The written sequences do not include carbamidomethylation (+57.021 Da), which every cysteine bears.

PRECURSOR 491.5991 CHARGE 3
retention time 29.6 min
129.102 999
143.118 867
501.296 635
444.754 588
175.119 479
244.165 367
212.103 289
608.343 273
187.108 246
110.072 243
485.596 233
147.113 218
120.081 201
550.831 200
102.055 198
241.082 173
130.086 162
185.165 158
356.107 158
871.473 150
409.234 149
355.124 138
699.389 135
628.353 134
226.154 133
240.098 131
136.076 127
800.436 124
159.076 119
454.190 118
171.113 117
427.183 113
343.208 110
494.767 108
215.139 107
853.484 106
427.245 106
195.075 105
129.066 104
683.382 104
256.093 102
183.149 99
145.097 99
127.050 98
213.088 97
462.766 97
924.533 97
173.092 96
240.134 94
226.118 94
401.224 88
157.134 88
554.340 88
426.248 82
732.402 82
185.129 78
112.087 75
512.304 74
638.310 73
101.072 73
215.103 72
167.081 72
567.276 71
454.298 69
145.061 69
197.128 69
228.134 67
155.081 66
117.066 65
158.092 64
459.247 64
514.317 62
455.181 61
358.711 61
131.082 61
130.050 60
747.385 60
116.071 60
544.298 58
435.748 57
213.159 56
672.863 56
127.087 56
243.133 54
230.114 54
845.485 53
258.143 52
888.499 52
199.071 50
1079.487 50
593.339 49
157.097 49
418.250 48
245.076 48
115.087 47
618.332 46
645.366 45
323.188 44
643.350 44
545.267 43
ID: QEDVIATANLSRR
ID confidence: 0.99
Next best: none in contention
Theoretical neutral mass: 1471.7743 Da | Precursor mass error: +0.8 ppm | Cleavages seen: 10 of 12 | Protein: Talin-1 (TLN1, Q9Y490) | Residues: 2198-2210 | Measured neutral mass: 1471.775 Da | Residues whose order the peaks leave open: N9-L10, S11-R12
Fragment matches:
a1: 101.072
imm. E: 102.055
imm. R-NH3: 112.087
y1-NH3: 158.092
y1: 175.119
a2: 230.114
b2-H2O: 240.098
b2-NH3: 241.082
y5^2: 323.188
b3-H2O: 355.124
b3-NH3: 356.107
y6^2: 358.711
y3-NH3: 401.224
y7^2: 409.234
y3: 418.250
y8-H2O^2: 435.748
y8^2: 444.754
b4-H2O: 454.190
b4-NH3: 455.181
precursor-H2O^3: 485.596
y9^2: 501.296
y10^2: 550.831
b5-H2O: 567.276
y11^2: 608.343
y5-NH3: 628.353
b6-H2O: 638.310
y12^2: 672.863
y6-NH3: 699.389
y7-NH3: 800.436
y8-NH3: 871.473
y8: 888.499

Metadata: organism=Homo sapiens. Proteins were proteolysed with trypsin. Peptides were fragmented with HCD.